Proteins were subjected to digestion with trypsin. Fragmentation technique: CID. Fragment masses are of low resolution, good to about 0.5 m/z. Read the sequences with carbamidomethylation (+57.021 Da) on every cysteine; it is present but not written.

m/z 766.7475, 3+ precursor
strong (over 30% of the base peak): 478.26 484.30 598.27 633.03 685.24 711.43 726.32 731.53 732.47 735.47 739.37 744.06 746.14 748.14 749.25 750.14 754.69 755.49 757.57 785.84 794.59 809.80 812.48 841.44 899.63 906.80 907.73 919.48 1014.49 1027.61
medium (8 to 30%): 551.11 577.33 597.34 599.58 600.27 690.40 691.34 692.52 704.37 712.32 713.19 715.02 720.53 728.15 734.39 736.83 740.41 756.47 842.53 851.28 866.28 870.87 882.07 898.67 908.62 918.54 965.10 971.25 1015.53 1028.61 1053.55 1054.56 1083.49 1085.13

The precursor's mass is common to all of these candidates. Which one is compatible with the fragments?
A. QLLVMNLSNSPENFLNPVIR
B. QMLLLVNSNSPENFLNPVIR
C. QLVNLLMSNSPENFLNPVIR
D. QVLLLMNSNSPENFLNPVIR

The answer is C, QLVNLLMSNSPENFLNPVIR. Series b and y, matched ions: 10 for A, 10 for B, 12 for C and 10 for D.

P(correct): 99%
Assignments: y_4 = 484.30, y_5 = 598.27, y_6 = 711.43, y_10^2 = 600.27, y_13^2 = 744.06, y_14^2 = 809.80, y_15^2 = 866.28, b_7 = 812.48, b_8 = 899.63, b_14^2 = 794.59, b_15^2 = 851.28, y_9-H2O or b_10-NH3 = 1083.49, y_6 iso1 = 712.32